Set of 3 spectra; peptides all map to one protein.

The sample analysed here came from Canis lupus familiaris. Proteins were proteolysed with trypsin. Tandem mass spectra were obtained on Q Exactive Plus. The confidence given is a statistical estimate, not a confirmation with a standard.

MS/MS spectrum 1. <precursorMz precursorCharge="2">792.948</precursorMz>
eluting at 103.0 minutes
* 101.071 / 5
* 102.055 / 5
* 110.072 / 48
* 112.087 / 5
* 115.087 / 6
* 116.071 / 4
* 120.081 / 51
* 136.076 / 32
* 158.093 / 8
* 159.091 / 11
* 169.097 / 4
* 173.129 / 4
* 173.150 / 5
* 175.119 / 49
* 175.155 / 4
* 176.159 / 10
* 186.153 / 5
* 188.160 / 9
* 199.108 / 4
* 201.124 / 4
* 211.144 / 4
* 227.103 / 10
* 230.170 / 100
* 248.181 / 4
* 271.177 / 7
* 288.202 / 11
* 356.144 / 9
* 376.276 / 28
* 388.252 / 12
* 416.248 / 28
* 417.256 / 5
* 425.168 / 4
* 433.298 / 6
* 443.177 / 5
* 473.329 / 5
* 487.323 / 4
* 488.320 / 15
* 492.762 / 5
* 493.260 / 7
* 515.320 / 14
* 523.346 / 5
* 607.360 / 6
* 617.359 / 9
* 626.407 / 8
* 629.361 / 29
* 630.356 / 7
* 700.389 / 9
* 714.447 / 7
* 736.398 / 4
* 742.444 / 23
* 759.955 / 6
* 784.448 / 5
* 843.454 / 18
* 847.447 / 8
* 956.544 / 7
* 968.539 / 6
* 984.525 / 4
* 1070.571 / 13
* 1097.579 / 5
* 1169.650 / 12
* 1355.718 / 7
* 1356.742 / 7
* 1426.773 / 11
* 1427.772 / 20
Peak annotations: E immonium 102.055 | R-17 immonium 112.087 | y1-17 158.093 | W immonium 159.091 | y1 175.119 | intact tag 230.170 | y2-17 271.177 | y2 288.202 | internal PEE 356.144 | a1 388.252 | b1 416.248 | internal PEES 443.177 | a2 487.323 | y4 488.320 | b2 515.320 | y5 617.359 | b3 629.361 | a4 714.447 | b4 742.444 | y7 843.454 | y8 956.544 | b6 968.539 | y9 1070.571 | b7 1097.579 | y10 1169.650
Best match: [TMT6plex]-WVNLPEESLLR (prob. 99%)

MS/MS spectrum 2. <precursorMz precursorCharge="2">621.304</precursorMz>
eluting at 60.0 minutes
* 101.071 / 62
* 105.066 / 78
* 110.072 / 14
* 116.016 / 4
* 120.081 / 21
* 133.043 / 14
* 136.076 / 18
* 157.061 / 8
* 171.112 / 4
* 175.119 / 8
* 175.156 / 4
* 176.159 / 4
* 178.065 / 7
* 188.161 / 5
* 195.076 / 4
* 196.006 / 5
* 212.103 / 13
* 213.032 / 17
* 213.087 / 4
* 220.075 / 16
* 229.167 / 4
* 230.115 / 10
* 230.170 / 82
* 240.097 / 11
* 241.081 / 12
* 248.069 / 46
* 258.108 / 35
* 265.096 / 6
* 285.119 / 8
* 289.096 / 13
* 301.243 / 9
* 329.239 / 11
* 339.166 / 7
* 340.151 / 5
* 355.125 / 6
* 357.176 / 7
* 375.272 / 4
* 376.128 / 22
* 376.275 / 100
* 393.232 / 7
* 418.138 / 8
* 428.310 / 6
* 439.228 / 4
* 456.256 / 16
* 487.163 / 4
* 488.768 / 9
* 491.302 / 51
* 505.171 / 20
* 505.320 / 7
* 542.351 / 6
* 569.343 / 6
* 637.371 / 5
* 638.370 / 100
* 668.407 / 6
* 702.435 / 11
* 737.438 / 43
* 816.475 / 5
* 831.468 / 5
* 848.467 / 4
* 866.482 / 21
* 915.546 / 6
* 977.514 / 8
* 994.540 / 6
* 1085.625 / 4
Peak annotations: Q immonium 101.071 | F immonium 120.081 | C(cam) immonium 133.043 | a2 220.075 | internal QE-28 230.115 | intact tag 230.170 | internal QE-18 240.097 | b2 248.069 | internal QE 258.108 | internal C[Carbamidomethyl]Q 289.096 | internal QEV-18 339.166 | internal QEV 357.176 | b3 376.128 | y1 376.275 | internal C[Carbamidomethyl]QE 418.138 | b4-18 487.163 | y6-18^2 488.768 | y2 491.302 | b4 505.171 | y3 638.370 | y4 737.438 | y5-18 848.467 | y5 866.482 | y6-17 977.514 | y6 994.540
Best match: SC[Carbamidomethyl]QEVFDK[TMT6plex] (prob. 99%)

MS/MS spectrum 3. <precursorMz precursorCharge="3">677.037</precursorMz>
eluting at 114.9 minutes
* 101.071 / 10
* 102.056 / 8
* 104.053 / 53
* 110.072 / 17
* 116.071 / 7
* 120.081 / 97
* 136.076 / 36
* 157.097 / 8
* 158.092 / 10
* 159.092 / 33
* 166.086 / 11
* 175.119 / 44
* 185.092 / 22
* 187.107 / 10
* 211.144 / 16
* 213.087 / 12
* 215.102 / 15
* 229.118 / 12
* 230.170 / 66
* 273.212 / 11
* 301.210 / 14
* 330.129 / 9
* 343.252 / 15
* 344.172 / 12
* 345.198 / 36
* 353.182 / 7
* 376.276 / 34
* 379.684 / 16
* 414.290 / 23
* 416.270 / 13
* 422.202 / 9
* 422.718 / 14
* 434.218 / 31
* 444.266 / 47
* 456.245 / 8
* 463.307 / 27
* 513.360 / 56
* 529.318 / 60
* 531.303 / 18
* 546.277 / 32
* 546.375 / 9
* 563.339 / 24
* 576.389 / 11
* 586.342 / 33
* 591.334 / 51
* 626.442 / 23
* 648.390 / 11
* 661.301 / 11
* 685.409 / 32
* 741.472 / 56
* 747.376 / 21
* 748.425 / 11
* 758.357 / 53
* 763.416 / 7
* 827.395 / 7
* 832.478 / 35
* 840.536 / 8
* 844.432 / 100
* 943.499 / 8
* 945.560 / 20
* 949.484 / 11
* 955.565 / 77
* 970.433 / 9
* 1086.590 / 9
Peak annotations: E immonium 102.056 | M immonium 104.053 | y1-17 158.092 | W immonium 159.092 | y1 175.119 | intact tag 230.170 | a1 273.212 | b1 301.210 | internal DVD 330.129 | y2-17 344.172 | b2 414.290 | y7^2 422.718 | b3 513.360 | y4 531.303 | b4 626.442 | b5 741.472 | y6 747.376 | b6 840.536 | y7 844.432 | y8 943.499 | b7 955.565
Best match: [TMT6plex]-ALVIDVDMVPSEGLWR (prob. 99%)

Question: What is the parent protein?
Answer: Beta-1,4-glucuronyltransferase 1 (B4GAT1, A0A8C0SGA3).

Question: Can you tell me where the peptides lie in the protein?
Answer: SCQEVFDK (398-405), ALVIDVDMVPSEGLWR (440-455), WVNLPEESLLR (521-531).

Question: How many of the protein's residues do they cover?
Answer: covered=35; length=632 residues; coverage=6%